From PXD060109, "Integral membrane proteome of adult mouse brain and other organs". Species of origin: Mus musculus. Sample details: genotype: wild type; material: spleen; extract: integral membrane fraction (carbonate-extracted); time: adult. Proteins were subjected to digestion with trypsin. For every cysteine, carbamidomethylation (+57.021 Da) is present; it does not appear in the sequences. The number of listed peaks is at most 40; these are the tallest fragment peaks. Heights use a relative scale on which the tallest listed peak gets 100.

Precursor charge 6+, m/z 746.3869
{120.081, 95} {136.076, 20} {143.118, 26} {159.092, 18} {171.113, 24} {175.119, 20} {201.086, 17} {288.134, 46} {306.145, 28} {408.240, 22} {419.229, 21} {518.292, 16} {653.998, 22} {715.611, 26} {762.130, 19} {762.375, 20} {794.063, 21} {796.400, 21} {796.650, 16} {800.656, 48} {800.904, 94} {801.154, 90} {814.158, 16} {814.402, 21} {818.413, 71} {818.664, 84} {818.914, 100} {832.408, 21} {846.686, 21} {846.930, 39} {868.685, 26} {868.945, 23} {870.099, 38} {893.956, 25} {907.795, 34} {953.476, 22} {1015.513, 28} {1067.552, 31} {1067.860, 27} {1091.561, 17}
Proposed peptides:
#1 GTFLLGLAETSLAGVANHLLDCFIYEDQIRPQDREELLR (confidence 90%)
PTMs: only the fixed ones
Monoisotopic mass: 4472.2798 Da
Precursor mass error: -0.5 ppm
Species: Mus musculus
Measured neutral mass: 4472.278 Da
Order taken from the database: G1-F3, L5-N17, C22-I24, Y25-D27, Q28-D33, R34-L38
Fragment matches: 120.081 -> imm. F; 136.076 -> imm. Y; 175.119 -> y1; 288.134 -> b3-H2O; 306.145 -> b3; 408.240 -> y6^2; 419.229 -> b4; 518.292 -> y12^3; 653.998 -> y15^3; 794.063 -> y18^3; 832.408 -> y19^3; 870.099 -> y20^3; 907.795 -> y21^3; 953.476 -> y22^3